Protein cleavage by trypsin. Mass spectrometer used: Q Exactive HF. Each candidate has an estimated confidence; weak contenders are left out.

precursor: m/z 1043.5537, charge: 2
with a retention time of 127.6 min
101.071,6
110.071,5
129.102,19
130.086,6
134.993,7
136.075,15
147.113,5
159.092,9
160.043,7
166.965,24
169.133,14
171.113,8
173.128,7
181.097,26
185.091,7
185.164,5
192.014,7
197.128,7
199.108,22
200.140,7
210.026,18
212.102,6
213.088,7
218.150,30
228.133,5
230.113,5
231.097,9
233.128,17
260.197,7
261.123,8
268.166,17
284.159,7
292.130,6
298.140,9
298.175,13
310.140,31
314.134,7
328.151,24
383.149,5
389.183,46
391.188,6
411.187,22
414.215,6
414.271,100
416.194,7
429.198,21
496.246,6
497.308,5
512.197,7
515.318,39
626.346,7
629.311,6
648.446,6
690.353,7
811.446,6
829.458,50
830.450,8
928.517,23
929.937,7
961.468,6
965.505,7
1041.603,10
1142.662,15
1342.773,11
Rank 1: ISDPTETSLTLVWQTPVAK, 0.99
Error: -3.1 ppm | Explained intensity: 57% | Bond coverage: 9 of 18 | Stretches of unproven order: I1-T7, S8-L9, W13-Q14, P16-V17
Annotation:
  101.071 imm. Q
  129.102 y1-H2O
  130.086 y1-NH3
  147.113 y1
  159.092 imm. W
  173.128 a2
  200.140 y2-H2O
  218.150 y2
  268.166 internal PVA
  298.140 b3-H2O
  298.175 internal TPV
  310.140 internal PTE-H2O
  314.134 internal DPT
  328.151 internal PTE
  414.215 internal VWQ
  414.271 y4
  416.194 internal WQT
  429.198 internal PTET
  497.308 y5-H2O
  515.318 y5
  626.346 y6-NH3
  629.311 internal PTETSL
  811.446 y7-H2O
  829.458 y7
  928.517 y8
  1041.603 y9
  1142.662 y10
  1342.773 y12